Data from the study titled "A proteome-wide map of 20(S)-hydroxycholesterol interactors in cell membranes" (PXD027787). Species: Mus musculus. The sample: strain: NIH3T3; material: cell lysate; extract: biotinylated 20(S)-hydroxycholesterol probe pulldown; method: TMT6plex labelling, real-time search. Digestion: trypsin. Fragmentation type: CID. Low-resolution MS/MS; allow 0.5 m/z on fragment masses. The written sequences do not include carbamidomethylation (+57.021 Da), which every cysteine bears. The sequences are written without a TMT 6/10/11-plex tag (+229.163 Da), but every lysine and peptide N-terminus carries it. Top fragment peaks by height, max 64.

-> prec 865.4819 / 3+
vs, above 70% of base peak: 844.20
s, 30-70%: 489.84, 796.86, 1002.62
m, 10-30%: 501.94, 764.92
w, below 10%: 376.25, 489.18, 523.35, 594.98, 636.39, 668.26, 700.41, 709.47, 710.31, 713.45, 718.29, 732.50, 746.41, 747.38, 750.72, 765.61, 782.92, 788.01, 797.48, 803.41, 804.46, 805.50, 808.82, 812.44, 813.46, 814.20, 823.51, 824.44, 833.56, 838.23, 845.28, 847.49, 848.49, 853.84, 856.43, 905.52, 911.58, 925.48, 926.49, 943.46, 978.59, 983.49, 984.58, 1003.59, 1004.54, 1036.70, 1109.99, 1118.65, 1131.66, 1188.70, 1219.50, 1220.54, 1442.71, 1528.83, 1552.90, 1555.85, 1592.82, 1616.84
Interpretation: EFKDPLM[Oxidation]QEPPVWFK
Estimated confidence: confident, 99%
Theoretical neutral mass: 2593.4223 Da
Error: +0.6 ppm
Matched intensity: 47%
Cleavages seen: 9 of 14
Precursor neutral mass: 2593.424 Da
Residues the ladder does not order: F2-D4, P5-L6, M7-Q8, P11-V12
Ion assignments:
- y1, 376.25
- b4(2+), 489.84
- y6(2+), 501.94
- y2, 523.35
- b6(2+), 594.98
- y3, 709.47
- y3 13C, 710.31
- b8(2+), 732.50
- b9-H2O(2+), 788.01
- b9(2+), 796.86
- y5, 905.52
- b12(2+), 943.46
- b4, 978.59
- y6-H2O, 984.58
- y6, 1002.62
- y6 13C, 1003.59
- y14(2+), 1118.65
- y7, 1131.66
- b6, 1188.70
- b9, 1592.82
- y11, 1616.84